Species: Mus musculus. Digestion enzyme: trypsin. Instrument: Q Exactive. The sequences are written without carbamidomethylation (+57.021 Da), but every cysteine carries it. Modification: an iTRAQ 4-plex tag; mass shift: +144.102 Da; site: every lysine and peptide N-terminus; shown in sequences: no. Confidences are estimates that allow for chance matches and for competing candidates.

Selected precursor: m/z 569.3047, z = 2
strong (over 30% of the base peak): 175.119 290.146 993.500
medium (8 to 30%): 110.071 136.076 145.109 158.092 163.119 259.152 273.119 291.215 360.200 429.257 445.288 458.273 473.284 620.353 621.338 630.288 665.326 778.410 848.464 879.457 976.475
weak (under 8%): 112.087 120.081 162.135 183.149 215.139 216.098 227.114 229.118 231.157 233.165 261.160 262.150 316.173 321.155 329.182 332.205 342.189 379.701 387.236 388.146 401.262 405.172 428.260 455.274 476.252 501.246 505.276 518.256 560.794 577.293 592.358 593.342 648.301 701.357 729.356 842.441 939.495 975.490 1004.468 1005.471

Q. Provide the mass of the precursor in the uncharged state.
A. 1136.595 Da = 2 × (m/z − 1.00728).

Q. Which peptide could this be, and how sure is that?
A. NTLFIDDR (confidence 99%)

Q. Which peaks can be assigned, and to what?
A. imm(R-NH3) (112.09); imm(F) (120.08); cleaved tag (145.11); y1-NH3 (158.09); y1 (175.12); int. TL (215.14); int. ID (229.12); a1 (231.16); int. LF-CO (233.17); b1 (259.15); int. LF (261.16); y2-NH3 (273.12); y2 (290.15); a2 (332.21); b2-H2O (342.19); b2 (360.20); y3-NH3 (388.15); y3 (405.17); a3 (445.29); b3-H2O (455.27); b3 (473.28); y4 (518.26); precursor-NH3++ (560.79); a4 (592.36); b4 (620.35); y5-NH3 (648.30); y5 (665.33); y6 (778.41); b6 (848.46); y7 (879.46)

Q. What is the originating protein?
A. Acid ceramidase (Asah1, Q9WV54), residues 325 to 332.

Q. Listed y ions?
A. y1, y2, y3, y4, y5, y6 and y7.

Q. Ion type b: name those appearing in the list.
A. b1, b2, b3, b4 and b6.

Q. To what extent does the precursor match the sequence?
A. The mass error is +0.1 ppm, as the calculated m/z is 569.3047.